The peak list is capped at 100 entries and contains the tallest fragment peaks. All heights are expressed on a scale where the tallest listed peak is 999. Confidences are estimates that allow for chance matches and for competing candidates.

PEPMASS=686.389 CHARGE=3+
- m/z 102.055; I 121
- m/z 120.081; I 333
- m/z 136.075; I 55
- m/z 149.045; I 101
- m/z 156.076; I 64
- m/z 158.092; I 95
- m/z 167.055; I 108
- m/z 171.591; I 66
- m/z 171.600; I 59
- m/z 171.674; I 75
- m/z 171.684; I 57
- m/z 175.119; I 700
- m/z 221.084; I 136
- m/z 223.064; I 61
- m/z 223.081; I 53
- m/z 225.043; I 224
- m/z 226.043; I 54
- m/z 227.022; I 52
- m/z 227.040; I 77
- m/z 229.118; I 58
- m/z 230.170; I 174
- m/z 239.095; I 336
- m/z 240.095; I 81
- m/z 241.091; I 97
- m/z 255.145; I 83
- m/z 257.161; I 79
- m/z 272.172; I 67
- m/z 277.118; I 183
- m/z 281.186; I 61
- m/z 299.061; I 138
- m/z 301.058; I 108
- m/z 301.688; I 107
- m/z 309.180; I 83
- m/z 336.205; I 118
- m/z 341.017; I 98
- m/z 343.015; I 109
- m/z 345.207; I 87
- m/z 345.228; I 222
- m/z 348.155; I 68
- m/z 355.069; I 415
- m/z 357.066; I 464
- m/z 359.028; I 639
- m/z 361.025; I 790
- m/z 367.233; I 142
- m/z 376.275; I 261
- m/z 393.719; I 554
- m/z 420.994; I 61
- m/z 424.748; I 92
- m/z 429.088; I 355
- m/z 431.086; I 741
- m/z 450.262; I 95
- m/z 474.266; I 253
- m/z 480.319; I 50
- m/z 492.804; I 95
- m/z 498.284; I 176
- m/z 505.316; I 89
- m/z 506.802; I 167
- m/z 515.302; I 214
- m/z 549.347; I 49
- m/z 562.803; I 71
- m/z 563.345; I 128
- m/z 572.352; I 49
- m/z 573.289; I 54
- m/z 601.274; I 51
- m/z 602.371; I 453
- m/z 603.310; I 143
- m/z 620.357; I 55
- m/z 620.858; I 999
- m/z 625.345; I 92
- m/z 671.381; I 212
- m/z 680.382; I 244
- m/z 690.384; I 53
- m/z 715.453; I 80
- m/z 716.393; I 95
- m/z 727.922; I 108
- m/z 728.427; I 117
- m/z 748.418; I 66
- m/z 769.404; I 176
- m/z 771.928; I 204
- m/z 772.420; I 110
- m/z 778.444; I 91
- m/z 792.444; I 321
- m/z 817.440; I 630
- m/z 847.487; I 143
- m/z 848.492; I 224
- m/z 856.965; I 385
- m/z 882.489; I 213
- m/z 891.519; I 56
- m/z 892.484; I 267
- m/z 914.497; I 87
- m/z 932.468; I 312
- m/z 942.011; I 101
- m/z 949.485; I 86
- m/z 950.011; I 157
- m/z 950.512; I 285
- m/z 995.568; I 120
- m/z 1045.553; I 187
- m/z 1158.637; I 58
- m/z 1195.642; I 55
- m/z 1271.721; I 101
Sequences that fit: {"(tmt)-GIDRDLLIDTLEEAVR": 0.99}
Mods: a TMT 6/10/11-plex tag on the N-terminus | Formula: C86[13C]4H154N23[15N]O30 | Calculated mass: 2056.1367 Da | Explained intensity: 44% | Bond coverage: 13 of 15 | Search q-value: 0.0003 | Protein match: Transcription termination/antitermination protein NusA (nusA, A0A6P1ZGN3) | Order taken from the database: G1-D3
Assignments:
immonium E	102.055
y1-NH3	158.092
y1	175.119
ID internal	229.118
whole tag	230.170
y2-NH3	257.161
b4^2	336.205
b5^2	393.719
b6^2	450.262
y4	474.266
b7-NH3^2	498.284
b7^2	506.802
b3	515.302
b8^2	563.345
y5	603.310
b9^2	620.858
b10^2	671.381
parent-H2O^3	680.382
y6	716.393
b11^2	727.922
b11^2 iso1	728.427
b5-NH3	769.404
y13^2	771.928
b12^2	792.444
y7	817.440
b13^2	856.965
b6-NH3	882.489
b14^2	892.484
y8	932.468
b15^2	942.011
b7-NH3	995.568
y9	1045.553
y10	1158.637
y11	1271.721

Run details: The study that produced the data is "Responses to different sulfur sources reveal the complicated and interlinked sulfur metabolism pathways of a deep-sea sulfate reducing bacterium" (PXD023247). The biological source of the sample is Oceanidesulfovibrio marinus. Sample details: run type: fraction series; strain: CS1; material: cells. Enzyme: trypsin. Mass spectrometer: Q Exactive Plus. Fragmentation method: HCD.